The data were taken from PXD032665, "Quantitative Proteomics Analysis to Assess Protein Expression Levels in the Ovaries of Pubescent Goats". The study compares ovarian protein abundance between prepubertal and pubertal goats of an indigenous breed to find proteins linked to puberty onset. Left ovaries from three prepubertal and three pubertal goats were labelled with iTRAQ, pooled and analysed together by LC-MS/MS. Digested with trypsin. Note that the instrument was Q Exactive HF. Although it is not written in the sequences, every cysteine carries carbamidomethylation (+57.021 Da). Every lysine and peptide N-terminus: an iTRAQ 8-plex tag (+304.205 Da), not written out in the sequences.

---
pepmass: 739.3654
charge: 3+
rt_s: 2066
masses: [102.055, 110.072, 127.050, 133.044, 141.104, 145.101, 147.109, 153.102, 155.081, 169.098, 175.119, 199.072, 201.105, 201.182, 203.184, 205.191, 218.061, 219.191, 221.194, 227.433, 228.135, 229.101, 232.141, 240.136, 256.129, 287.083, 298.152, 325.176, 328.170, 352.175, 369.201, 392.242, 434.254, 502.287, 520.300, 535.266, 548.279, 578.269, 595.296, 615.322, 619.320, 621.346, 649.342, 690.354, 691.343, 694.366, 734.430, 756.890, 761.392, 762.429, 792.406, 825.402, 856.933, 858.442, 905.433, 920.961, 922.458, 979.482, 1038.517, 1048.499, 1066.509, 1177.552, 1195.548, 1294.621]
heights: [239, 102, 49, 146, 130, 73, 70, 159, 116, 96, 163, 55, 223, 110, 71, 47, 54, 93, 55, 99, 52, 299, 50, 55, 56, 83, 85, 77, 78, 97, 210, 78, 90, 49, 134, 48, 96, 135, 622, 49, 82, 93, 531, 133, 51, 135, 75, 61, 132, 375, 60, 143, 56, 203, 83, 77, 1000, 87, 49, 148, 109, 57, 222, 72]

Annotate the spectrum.
ion	m/z
immonium E	102.055
immonium H	110.072
immonium C(cam)	133.044
y1	175.119
internal PM-CO	201.105
internal CG	218.061
internal PM	229.101
y2	232.141
y5++	298.152
internal VPM	328.170
y3-NH3	352.175
y3	369.201
b1	392.242
b2-H2O	502.287
b2	520.300
y5-NH3	578.269
y5	595.296
a3	621.346
b3	649.342
y6	694.366
a4	734.430
b4	762.429
y7	825.402
b5-NH3	905.433
b5	922.458
b6	979.482
a7	1038.517
b7-H2O	1048.499
b7	1066.509
b8-H2O	1177.552
b8	1195.548
b9	1294.621

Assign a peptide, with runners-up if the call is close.
SQELCGSEVPMVPEHGR
Match probability: 99%
Other candidates: none

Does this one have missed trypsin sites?
It has none.